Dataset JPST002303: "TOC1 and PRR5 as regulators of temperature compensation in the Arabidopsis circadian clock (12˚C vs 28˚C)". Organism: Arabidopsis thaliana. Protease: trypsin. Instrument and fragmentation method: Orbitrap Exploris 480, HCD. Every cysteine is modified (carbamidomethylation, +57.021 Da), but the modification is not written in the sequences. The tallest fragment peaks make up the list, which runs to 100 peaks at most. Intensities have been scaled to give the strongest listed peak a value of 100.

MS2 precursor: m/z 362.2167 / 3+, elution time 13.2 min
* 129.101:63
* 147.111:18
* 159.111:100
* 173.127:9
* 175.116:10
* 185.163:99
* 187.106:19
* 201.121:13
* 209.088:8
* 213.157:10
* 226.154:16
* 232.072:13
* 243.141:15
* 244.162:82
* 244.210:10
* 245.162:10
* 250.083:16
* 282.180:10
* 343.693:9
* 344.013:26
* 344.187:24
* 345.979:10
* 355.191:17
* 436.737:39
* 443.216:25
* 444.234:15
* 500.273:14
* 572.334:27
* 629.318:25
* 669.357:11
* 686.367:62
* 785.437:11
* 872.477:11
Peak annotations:
mz,ion
147.111,y1
244.162,y2
187.106,y3^2+
444.234,y4
572.334,y5
686.367,y6
343.693,y6^2+
785.437,y7
872.477,y8
436.737,y8^2+
213.157,b2
129.101,y1-18
226.154,y2-18
355.191,y3-18
669.357,y6-17
282.180,b3-18
185.163,a2
173.127,internal IS-28
201.121,internal IS
243.141,internal NK
443.216,internal NKAE
Leading candidate: VISVNKAEPK
Reliability: very high
Modified residues: none | Matched intensity: 69% | Bonds covered: 8 of 9 | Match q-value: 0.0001 | Measured neutral mass: 1083.628 Da